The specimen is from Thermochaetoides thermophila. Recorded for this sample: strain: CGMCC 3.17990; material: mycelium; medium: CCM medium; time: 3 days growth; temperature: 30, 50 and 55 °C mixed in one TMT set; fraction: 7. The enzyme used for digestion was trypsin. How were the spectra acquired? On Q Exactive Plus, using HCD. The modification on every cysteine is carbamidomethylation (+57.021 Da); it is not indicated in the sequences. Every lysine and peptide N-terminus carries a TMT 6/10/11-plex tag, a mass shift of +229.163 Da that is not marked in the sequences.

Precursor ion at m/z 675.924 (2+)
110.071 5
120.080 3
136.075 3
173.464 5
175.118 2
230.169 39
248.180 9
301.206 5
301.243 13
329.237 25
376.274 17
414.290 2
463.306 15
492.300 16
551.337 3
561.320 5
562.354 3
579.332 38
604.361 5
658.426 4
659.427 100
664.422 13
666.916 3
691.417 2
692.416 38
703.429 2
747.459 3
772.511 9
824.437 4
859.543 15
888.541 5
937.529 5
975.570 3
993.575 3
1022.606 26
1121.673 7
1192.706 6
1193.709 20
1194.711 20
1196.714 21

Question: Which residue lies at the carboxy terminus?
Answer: K, lysine.

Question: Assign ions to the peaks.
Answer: 376.274 (y_1), 463.306 (y_2), 659.427 (y_4), 772.511 (y_5), 859.543 (y_6), 1022.606 (y_7), 329.237 (b_1), 492.300 (b_2), 579.332 (b_3), 692.416 (b_4), 888.541 (b_6), 975.570 (b_7), 561.320 (b_3-H2O), 301.243 (a_1), 551.337 (a_3), 664.422 (a_4), 666.916 (prec-H2O^2), 136.075 (immonium Y), 230.169 (whole tag)

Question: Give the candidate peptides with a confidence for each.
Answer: VYSIPVSK, 99%
Likely interfering peptide: AISFVGGNK (2+, m/z 675.91): 414.290 (b_2), 604.361 (y_4), 703.429 (y_5), 747.459 (b_5), 937.529 (y_7)